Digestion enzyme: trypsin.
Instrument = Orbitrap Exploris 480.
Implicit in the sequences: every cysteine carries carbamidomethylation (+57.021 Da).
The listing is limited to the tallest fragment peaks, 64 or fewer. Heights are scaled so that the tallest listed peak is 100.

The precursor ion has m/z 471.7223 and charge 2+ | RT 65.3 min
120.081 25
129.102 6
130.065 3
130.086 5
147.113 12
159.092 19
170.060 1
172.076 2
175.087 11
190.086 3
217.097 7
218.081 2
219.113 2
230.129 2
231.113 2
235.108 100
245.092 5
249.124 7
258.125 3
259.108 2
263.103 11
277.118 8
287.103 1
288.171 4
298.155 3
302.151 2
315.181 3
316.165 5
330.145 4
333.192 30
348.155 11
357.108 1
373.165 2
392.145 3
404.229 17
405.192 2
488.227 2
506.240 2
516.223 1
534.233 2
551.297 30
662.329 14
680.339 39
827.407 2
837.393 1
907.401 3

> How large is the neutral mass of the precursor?
941.430 Da, from (m/z − 1.00728) × 2.

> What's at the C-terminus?
Lysine [K].

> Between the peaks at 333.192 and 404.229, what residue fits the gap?
It works out to 71.037, which fits alanine (A) (residue mass 71.037).

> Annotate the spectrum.
120.081 Imm-F, 129.102 y1-H2O, 130.086 y1-NH3, 147.113 y1, 159.092 Imm-W, 219.113 int FA, 230.129 int AW-CO, 235.108 a2, 245.092 b2-H2O, 249.124 int FE-CO, 258.125 int AW, 259.108 int FE-H2O, 263.103 b2, 277.118 int FE, 315.181 y2-H2O, 316.165 y2-NH3, 330.145 int EFA-H2O, 333.192 y2, 348.155 int EFA, 392.145 b3, 404.229 y3, 405.192 int FAW, 534.233 int EFAW, 551.297 y4, 662.329 y5-H2O, 680.339 y5, 827.407 y6

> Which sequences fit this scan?
#1 DFEFAWK, almost certain, 99%